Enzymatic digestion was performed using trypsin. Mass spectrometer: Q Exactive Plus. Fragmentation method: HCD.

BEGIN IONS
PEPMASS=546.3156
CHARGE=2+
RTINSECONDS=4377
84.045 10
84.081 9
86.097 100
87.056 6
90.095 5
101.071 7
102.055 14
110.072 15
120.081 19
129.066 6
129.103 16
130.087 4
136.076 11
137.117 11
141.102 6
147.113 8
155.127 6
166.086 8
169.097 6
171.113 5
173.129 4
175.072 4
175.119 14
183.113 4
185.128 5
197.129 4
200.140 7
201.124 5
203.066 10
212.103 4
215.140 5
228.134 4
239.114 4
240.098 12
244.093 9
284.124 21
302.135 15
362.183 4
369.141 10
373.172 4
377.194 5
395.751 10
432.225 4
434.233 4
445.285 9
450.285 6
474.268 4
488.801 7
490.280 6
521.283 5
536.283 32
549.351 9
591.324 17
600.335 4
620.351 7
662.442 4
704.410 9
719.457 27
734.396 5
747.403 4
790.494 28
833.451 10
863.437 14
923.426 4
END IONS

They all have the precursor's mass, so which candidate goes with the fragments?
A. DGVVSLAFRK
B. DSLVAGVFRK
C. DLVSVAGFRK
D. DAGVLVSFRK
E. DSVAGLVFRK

E, DSVAGLVFRK.

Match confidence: 0.99
Fragment annotation: imm. K-NH3 84.081; imm. L/I 86.097; internal-AG-CO 101.071; imm. F 120.081; internal-AG 129.066; y1-H2O 129.103; y1-NH3 130.087; y1 147.113; internal-VA 171.113; a2 175.072; b2 203.066; internal-VAG 228.134; b3-H2O 284.124; b3 302.135; b4 373.172; y7(2+) 395.751; y8(2+) 445.285; y3 450.285; y9(2+) 488.801; y4 549.351; y5 662.442; y6 719.457; y7 790.494